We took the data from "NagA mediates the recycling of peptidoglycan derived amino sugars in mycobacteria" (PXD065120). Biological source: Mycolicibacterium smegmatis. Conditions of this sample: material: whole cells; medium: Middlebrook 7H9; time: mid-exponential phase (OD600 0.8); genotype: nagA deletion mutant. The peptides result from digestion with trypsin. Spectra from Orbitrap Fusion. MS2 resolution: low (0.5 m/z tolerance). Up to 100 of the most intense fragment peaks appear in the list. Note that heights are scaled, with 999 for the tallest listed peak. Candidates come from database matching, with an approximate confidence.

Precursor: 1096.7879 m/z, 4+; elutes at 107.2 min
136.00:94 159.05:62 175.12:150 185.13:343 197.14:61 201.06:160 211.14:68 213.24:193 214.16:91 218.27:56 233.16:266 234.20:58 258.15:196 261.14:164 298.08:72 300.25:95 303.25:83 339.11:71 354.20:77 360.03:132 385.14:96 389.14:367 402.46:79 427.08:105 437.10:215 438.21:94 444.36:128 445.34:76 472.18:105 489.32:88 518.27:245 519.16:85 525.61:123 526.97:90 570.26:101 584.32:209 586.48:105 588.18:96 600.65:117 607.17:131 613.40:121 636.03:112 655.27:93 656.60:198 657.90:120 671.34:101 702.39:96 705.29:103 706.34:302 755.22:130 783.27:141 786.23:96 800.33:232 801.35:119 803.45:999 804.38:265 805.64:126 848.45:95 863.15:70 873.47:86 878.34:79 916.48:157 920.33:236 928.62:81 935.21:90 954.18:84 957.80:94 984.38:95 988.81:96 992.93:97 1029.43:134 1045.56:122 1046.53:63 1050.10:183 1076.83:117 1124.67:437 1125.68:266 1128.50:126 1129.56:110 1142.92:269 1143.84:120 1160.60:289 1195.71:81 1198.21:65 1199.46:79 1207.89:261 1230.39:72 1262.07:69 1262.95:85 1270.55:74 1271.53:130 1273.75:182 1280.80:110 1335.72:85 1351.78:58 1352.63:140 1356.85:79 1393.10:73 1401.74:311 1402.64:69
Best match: IVDDEEVKAELAAAEPYQEWLEQGLFHLDELPPGDYVR
Assignment confidence: confident
Mods: none; Chemical formula: C199H295N47O65; Theoretical neutral mass: 4383.1223 Da; Backbone bonds with an ion: 12 of 37; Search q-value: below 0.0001; Stretches of unproven order: I1-V2, D3-V7, K8-E10, L11-P16, Y17-E19, W20-H27, P33-V37
Assignments:
175.12: y1
706.34: y6
803.45: y7
402.46: y7^2
916.48: y8
1045.56: y9
1160.60: y10
1273.75: y11
1142.92: y19^2
1352.63: y22^2
213.24: b2
800.33: b7
1128.50: b10
1198.21: y20-H2O^2
1262.07: y21-H2O^2
185.13: a2
300.25: a3
136.00: Imm-Y
159.05: Imm-W
801.35: b7 iso1
804.38: y7 iso1
1046.53: y9 iso1
1129.56: b10 iso1